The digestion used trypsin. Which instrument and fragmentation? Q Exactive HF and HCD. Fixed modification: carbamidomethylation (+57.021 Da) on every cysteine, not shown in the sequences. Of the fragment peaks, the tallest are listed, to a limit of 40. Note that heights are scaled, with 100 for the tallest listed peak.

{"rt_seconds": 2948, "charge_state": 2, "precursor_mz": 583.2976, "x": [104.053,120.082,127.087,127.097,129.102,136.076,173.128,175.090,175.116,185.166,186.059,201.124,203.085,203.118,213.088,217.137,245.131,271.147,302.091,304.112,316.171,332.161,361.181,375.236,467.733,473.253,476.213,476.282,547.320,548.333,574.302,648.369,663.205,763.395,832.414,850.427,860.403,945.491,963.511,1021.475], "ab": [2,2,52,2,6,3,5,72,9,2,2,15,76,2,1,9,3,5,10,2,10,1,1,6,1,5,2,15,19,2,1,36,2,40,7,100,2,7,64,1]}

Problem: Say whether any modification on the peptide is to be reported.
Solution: No reportable modification.

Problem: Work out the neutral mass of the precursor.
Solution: Computed: 1164.581 Da. Method: (m/z − 1.00728) × 2.

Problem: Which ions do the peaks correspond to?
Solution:
- 104.053: imm M
- 173.128: LS-CO internal
- 175.090: a2
- 175.116: y1
- 201.124: LS internal
- 203.085: b2
- 217.137: ML-CO internal
- 245.131: ML internal
- 304.112: SDT internal
- 316.171: b3
- 332.161: MLS internal
- 375.236: y3
- 473.253: y9-H2O^2+
- 476.282: y4
- 547.320: y5
- 648.369: y6
- 763.395: y7
- 832.414: y8-H2O
- 850.427: y8
- 963.511: y9

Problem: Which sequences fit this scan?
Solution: AMLSDTATTVR - secure, 99%

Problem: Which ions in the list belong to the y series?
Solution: y1, y3, y4, y5, y6, y7, y8 and y9.

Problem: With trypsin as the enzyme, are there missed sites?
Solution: No site was missed.